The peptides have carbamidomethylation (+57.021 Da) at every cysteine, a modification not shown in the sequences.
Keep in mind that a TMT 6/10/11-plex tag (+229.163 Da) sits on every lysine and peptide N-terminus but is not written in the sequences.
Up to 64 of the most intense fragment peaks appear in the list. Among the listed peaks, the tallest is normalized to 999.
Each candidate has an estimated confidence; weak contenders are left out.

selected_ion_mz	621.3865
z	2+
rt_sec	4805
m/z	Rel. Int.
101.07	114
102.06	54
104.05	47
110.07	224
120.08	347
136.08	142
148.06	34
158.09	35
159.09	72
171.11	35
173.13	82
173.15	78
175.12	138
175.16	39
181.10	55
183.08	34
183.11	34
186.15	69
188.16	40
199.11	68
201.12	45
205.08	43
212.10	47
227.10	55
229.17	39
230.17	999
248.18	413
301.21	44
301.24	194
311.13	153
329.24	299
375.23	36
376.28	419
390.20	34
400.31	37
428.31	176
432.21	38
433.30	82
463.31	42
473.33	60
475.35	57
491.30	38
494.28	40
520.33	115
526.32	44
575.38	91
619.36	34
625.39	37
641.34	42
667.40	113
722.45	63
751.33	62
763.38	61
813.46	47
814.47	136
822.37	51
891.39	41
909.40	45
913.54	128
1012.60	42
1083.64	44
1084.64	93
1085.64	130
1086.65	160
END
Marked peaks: 376.28 is y(1) | 433.30 is y(2) | 520.33 is y(3) | 667.40 is y(4) | 814.47 is y(5) | 913.54 is y(6) | 329.24 is b(1) | 428.31 is b(2) | 575.38 is b(3) | 722.45 is b(4) | 301.24 is a(1) | 400.31 is a(2) | 120.08 is immonium F | 230.17 is whole tag
Likeliest peptide: VVFFSGK
Certainty: secure, 99%
Modifications: only the fixed ones | Formula: C55[13C]8H98N10[15N]2O13 | Precursor error: -0.1 ppm | Bonds covered: 6 of 6 | Observed mass: 1240.758 Da

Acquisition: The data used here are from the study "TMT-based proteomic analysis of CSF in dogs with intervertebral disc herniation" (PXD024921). The sample originates from Canis lupus familiaris. Conditions of this sample: material: cerebrospinal fluid; multiplexed groups: intervertebral disc herniation and healthy control, with pooled internal standard. The digestion used trypsin. The spectra were recorded on Q Exactive Plus.